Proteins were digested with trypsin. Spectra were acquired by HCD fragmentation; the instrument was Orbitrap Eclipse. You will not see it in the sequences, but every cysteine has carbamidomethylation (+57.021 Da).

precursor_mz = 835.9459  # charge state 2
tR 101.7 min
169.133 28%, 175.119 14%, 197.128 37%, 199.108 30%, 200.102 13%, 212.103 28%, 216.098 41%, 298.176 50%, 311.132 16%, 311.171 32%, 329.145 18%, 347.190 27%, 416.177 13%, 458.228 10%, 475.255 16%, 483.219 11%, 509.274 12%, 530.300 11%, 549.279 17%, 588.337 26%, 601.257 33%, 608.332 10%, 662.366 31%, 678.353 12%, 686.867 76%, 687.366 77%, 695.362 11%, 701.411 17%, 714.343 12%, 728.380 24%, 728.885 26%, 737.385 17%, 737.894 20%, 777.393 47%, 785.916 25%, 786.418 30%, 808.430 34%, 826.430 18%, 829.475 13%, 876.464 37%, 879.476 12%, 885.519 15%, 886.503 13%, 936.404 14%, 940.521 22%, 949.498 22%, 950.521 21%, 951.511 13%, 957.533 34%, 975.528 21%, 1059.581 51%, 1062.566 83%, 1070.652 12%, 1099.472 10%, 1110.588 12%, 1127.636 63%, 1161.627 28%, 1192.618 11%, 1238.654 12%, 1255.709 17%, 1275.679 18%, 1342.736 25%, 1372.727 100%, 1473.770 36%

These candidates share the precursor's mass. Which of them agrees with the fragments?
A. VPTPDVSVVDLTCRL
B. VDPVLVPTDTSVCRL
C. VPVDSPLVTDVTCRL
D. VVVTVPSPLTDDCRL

Option A. Matching the b and y ions to the spectrum gives 12 for A, 2 for B, 4 for C and 1 for D.

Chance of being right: 0.90
Annotated peaks:
- y4, 549.279
- y5, 662.366
- y6, 777.393
- y7, 876.464
- y8, 975.528
- y9, 1062.566
- y10, 1161.627
- y12^2, 687.366
- y13^2, 737.894
- y14^2, 786.418
- b2, 197.128
- b3, 298.176
- y8-H2O, 957.533
- y13-H2O^2, 728.885
- b7-H2O, 678.353
- a2, 169.133